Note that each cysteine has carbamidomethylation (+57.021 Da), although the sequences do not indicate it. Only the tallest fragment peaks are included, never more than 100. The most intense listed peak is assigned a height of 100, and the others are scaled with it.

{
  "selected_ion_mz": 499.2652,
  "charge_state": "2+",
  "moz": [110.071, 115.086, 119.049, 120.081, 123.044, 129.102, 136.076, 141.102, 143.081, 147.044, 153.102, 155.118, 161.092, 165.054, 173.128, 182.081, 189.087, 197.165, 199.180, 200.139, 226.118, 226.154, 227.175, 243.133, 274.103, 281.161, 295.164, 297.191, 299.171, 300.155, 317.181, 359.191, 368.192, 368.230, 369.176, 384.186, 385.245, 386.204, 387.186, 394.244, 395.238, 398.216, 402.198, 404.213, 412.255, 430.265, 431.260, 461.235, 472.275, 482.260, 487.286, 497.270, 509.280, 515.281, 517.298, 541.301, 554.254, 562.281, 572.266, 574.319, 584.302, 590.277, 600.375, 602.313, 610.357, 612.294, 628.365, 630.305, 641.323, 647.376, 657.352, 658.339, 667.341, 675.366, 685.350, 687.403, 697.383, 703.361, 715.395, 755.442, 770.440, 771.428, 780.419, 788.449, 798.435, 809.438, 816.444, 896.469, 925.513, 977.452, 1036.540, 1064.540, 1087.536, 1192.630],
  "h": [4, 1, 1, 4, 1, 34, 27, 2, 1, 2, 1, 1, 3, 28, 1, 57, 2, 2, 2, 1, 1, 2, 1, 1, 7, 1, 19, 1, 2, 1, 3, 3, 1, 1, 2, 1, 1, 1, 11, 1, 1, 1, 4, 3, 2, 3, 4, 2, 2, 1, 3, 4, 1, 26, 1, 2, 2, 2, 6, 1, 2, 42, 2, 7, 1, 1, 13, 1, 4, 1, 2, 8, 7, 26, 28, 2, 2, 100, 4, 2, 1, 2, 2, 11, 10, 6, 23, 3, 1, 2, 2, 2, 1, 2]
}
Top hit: TSKSGEILY
Confidence: confident, 99%
Runners-up: nothing close
Chemical formula: C44H72N10O16
Mass error: +3.1 ppm
Share of listed intensity explained: 64%
Source protein: 1,4-alpha-glucan-branching enzyme (GBE1, Q04446)
Measured neutral mass: 996.516 Da
Order taken from the database: none
Peak assignments:
m/z 703.361: b7
m/z 182.081: y1
m/z 590.277: b6
m/z 685.350: b7-H2O
m/z 136.076: Imm-Y
m/z 675.366: a7
m/z 816.444: b8
m/z 295.164: y2
m/z 387.186: b4-NH3
m/z 788.449: a8
m/z 798.435: b8-H2O
m/z 274.103: internal SGE
m/z 572.266: b6-H2O
m/z 809.438: y7
m/z 402.198: internal KSGE
m/z 404.213: b4
m/z 317.181: b3
m/z 161.092: a2
m/z 896.469: y8
m/z 189.087: b2
m/z 199.180: internal IL-CO
m/z 461.235: b5
m/z 299.171: b3-H2O
m/z 562.281: a6
m/z 227.175: internal IL
m/z 300.155: b3-NH3
m/z 243.133: internal EI
m/z 386.204: b4-H2O

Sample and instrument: Recorded for this sample: organism: Homo sapiens infected with Mycobacterium bovis BCG; strain: THP-1; material: macrophage-like cells (PMA-differentiated); treatment: infection with BCG-GFP; extract: HLA class I-bound peptides (W6/32 immunoprecipitation); fraction: pooled even HPLC fractions. These peptides were analyzed without prior protease digestion. The spectra were recorded on Orbitrap Fusion Lumos.